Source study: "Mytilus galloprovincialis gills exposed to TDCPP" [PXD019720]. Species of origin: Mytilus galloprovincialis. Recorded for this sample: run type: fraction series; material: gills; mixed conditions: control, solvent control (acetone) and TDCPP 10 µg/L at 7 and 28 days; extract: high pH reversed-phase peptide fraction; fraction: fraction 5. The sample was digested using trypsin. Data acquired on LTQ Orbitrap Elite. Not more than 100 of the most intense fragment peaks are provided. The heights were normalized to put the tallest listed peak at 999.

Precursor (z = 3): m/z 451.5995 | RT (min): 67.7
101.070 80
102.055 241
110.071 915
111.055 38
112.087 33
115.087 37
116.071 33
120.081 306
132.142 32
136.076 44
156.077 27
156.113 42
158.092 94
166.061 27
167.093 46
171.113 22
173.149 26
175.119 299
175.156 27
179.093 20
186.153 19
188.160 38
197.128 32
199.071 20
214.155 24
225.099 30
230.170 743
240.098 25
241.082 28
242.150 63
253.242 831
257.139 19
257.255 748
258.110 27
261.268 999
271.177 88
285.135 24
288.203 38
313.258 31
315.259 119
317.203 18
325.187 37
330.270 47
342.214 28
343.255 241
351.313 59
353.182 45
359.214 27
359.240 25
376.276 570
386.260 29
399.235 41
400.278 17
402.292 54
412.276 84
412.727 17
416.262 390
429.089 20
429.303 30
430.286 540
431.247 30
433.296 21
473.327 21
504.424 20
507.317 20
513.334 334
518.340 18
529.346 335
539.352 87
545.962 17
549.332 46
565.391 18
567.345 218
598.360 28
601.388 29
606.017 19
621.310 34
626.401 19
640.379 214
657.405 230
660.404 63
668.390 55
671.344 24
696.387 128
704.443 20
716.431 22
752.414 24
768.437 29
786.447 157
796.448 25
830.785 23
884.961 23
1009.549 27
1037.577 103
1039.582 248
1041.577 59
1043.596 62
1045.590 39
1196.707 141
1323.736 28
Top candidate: [TMT6plex]-ISHEQIGALR (prob. 0.99)
Molecular formula: C56[13C]4H102N17[15N]O17
Precursor error: -0.6 ppm
Share of listed intensity explained: 48%
Backbone bonds with an ion: 9 of 9
Residues the ladder does not order: none
Marked peaks:
  101.07 imm(Q)
  102.06 imm(E)
  110.07 imm(H)
  112.09 imm(R-NH3)
  158.09 y1-NH3
  175.12 y1
  230.17 tag ion
  242.15 int. IGA
  271.18 y2-NH3
  288.20 y2
  315.26 a1
  342.21 y3-NH3
  343.26 b1
  359.24 y3
  399.24 y4-NH3
  402.29 a2
  412.28 b2-H2O
  412.73 b5^2
  416.26 y4
  430.29 b2
  529.35 y5
  539.35 a3
  549.33 b3-H2O
  567.35 b3
  640.38 y6-NH3
  657.41 y6
  668.39 a4
  696.39 b4
  768.44 y7-H2O
  786.45 y7